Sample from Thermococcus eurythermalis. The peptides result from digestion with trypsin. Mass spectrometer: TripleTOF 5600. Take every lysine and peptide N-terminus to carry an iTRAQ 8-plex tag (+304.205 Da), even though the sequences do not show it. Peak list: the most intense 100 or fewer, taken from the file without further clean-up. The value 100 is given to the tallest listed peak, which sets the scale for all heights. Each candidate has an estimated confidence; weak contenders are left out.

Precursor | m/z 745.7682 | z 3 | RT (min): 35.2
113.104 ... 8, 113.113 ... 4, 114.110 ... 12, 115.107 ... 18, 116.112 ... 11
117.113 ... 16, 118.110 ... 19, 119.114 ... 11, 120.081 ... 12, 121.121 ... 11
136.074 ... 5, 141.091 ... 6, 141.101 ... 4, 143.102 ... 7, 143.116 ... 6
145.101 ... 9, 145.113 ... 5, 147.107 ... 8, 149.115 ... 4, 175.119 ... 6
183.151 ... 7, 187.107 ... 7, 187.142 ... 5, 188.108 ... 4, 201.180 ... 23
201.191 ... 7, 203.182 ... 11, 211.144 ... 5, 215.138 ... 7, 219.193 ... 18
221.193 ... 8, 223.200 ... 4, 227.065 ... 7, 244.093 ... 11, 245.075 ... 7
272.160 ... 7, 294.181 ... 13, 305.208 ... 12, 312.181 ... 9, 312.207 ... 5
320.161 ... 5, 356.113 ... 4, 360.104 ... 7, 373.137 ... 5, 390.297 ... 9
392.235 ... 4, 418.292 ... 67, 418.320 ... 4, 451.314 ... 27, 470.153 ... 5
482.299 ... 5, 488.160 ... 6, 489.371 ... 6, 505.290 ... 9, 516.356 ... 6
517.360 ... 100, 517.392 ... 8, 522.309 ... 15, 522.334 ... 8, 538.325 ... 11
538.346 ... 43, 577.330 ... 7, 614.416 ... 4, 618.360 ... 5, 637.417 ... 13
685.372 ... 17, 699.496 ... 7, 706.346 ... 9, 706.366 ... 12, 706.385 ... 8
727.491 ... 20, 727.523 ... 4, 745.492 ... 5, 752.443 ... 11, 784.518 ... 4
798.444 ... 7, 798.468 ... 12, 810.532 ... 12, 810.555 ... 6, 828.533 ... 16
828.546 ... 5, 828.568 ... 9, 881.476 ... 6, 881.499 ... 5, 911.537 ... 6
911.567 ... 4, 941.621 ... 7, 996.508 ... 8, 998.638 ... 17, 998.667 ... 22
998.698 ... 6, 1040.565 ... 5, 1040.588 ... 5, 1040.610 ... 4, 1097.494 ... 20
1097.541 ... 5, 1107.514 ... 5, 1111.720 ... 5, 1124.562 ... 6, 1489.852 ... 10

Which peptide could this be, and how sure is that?
IVPITLGIQDEDVSK
Match confidence: secure

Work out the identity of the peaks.
b2	517.360
b1	418.292
y2	538.346
y1	451.314
b7	998.667
b4	727.491
tag reporter	118.110
tag reporter	115.107
tag reporter	117.113
y3	637.417
intact tag	305.208
tag reporter	114.110
b5-H2O	810.532
tag reporter	116.112
y4	752.443
tag reporter	121.121
tag reporter	119.114
a1	390.297
y6	996.508
tag reporter	113.104
int. DED	360.104
int. TLG	272.160
b6	941.621
a2	489.371
y7	1124.562
int. QDED	488.160
y5	881.499
b5	828.546
b8	1111.720
b3	614.416
tag reporter	113.113

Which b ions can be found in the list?
b1, b2, b3, b4, b5, b6, b7 and b8.

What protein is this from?
MEMO1 family protein TEU_05450 (TEU_05450, A0A097QTK4), residues 150 to 164.

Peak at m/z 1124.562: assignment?
mz=1124.562; ion=y7; description=the last 7 residues (QDEDVSK), charge 1+